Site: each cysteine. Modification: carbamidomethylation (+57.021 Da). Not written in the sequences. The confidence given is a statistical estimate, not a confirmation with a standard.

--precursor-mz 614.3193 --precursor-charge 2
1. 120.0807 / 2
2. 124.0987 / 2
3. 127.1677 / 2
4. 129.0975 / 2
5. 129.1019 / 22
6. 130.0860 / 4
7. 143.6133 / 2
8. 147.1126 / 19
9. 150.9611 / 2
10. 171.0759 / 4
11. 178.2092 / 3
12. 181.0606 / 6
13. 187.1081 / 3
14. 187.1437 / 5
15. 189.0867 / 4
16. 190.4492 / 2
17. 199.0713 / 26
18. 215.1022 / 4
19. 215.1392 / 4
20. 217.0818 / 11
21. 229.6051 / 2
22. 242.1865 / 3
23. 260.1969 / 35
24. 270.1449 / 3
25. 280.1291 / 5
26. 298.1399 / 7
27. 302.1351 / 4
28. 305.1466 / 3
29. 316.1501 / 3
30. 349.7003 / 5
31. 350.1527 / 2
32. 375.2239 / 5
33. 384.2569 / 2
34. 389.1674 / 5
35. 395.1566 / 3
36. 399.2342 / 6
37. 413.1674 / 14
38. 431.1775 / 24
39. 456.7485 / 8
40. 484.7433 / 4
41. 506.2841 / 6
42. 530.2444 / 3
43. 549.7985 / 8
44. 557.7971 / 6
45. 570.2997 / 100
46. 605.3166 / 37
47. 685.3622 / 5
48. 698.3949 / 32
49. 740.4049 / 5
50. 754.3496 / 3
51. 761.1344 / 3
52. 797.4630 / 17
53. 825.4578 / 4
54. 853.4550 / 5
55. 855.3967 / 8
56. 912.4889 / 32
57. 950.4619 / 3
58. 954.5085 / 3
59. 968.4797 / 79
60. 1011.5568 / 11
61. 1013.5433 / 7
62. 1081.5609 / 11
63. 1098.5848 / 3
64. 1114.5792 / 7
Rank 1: [Acetyl]-SSVDVKPGSGPR, likely, 65% / none of these, long shot, 35%
Neutral mass: 1226.624 Da
What each peak is:
1. 120.0807 / 2 <?>
2. 124.0987 / 2 <?>
3. 127.1677 / 2 <?>
4. 129.0975 / 2 <?>
5. 129.1019 / 22 <?>
6. 130.0860 / 4 <?>
7. 143.6133 / 2 <?>
8. 147.1126 / 19 <?>
9. 150.9611 / 2 <?>
10. 171.0759 / 4 <?>
11. 178.2092 / 3 <?>
12. 181.0606 / 6 <?>
13. 187.1081 / 3 <internal SV>
14. 187.1437 / 5 <?>
15. 189.0867 / 4 <a2>
16. 190.4492 / 2 <?>
17. 199.0713 / 26 <b2-H2O>
18. 215.1022 / 4 <internal VD>
19. 215.1392 / 4 <?>
20. 217.0818 / 11 <b2>
21. 229.6051 / 2 <?>
22. 242.1865 / 3 <?>
23. 260.1969 / 35 <?>
24. 270.1449 / 3 <?>
25. 280.1291 / 5 <?>
26. 298.1399 / 7 <b3-H2O>
27. 302.1351 / 4 <internal SVD>
28. 305.1466 / 3 <?>
29. 316.1501 / 3 <b3>
30. 349.7003 / 5 <y7^2>
31. 350.1527 / 2 <?>
32. 375.2239 / 5 <?>
33. 384.2569 / 2 <?>
34. 389.1674 / 5 <?>
35. 395.1566 / 3 <?>
36. 399.2342 / 6 <y8^2>
37. 413.1674 / 14 <b4-H2O>
38. 431.1775 / 24 <b4>
39. 456.7485 / 8 <y9^2>
40. 484.7433 / 4 <?>
41. 506.2841 / 6 <y10^2>
42. 530.2444 / 3 <b5>
43. 549.7985 / 8 <y11^2>
44. 557.7971 / 6 <?>
45. 570.2997 / 100 <y6>
46. 605.3166 / 37 <parent-H2O^2>
47. 685.3622 / 5 <?>
48. 698.3949 / 32 <y7>
49. 740.4049 / 5 <?>
50. 754.3496 / 3 <?>
51. 761.1344 / 3 <?>
52. 797.4630 / 17 <y8>
53. 825.4578 / 4 <?>
54. 853.4550 / 5 <?>
55. 855.3967 / 8 <?>
56. 912.4889 / 32 <y9>
57. 950.4619 / 3 <?>
58. 954.5085 / 3 <?>
59. 968.4797 / 79 <?>
60. 1011.5568 / 11 <y10>
61. 1013.5433 / 7 <?>
62. 1081.5609 / 11 <y11-NH3>
63. 1098.5848 / 3 <y11>
64. 1114.5792 / 7 <?>

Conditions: Species of origin: Flavobacterium johnsoniae UW101. The sample: strain: UW101; extract: SDS-PAGE gel bands, trypsin digest. Proteins were subjected to digestion with trypsin. Analysis was carried out on Orbitrap Fusion Lumos.